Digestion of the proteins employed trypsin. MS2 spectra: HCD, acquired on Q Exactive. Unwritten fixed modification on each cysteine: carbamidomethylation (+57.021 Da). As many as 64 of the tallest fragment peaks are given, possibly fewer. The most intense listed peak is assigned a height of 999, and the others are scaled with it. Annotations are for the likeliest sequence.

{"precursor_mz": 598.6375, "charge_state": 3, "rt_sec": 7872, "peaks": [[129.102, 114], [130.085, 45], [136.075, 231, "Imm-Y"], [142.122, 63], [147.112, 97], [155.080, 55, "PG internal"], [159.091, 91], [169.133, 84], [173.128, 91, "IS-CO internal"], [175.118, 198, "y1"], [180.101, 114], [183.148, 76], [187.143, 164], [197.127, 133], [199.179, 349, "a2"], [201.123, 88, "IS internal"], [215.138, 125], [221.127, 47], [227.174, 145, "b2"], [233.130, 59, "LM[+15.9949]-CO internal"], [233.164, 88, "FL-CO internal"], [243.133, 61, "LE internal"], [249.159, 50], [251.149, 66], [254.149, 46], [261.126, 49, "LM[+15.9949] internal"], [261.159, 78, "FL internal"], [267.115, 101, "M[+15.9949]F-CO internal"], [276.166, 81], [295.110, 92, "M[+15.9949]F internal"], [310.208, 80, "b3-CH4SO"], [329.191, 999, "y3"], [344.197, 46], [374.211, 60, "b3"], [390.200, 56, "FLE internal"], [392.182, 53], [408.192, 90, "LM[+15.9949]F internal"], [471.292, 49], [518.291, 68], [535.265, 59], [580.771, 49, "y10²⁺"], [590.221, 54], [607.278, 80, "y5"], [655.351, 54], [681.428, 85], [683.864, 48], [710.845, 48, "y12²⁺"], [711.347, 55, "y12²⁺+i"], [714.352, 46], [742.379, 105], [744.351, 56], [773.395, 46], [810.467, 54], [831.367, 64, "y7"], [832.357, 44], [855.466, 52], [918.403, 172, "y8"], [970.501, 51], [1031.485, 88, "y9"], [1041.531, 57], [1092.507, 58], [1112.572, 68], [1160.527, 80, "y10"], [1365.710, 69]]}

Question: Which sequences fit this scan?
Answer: LLM[+15.9949]FLEISSHYDPGR, probability 99%
Likely co-fragmented peptide: LTLYDIAHTPGVAADLSHIETR (4+, m/z 599.07): b2 215.138, y2 276.166, y4 518.291, y5 655.351, y6 742.379, y7 855.466, y9 1041.531, y13 1365.710